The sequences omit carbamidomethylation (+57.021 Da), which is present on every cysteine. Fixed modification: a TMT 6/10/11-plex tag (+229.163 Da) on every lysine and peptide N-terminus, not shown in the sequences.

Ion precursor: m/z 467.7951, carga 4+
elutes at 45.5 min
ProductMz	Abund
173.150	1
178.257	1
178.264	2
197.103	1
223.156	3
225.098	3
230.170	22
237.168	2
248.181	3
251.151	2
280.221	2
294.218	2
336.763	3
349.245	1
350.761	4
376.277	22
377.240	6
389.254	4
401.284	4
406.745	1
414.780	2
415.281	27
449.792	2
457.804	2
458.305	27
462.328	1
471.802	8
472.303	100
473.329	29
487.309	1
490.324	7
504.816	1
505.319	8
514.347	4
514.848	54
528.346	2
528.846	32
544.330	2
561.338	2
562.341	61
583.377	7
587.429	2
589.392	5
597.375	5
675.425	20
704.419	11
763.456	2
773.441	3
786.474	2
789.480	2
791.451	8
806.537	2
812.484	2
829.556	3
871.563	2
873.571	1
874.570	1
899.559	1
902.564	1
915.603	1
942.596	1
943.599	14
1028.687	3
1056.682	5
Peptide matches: {"KIENIHIGEK": "99%"}
Mods: only the fixed ones | Precursor error: +0.7 ppm | Backbone bonds with an ion: 9 of 9 | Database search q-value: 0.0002 | From protein: AP-3 complex subunit beta (Ap3b1, G3H316) | Stretches of unproven order: none
Peak labels: int(IH-CO) = 223.16 | cleaved tag = 230.17 | int(IH) = 251.15 | b1 2+ = 294.22 | b2 2+ = 350.76 | y1 = 376.28 | y5 2+ = 406.75 | b3 2+ = 415.28 | b4 2+ = 472.30 | y2-H2O = 487.31 | y2 = 505.32 | b5 2+ = 528.85 | y3-H2O = 544.33 | y3 = 562.34 | b1 = 587.43 | b6 2+ = 597.38 | y4 = 675.43 | y5 = 812.48 | b3 = 829.56 | a4 = 915.60 | b4 = 943.60 | a5 = 1028.69 | b5 = 1056.68

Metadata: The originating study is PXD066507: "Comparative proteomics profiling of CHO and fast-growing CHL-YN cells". This one is from Cricetulus griseus. Digest: trypsin. Fragmentation was carried out by HCD, with Orbitrap Fusion Lumos as the instrument.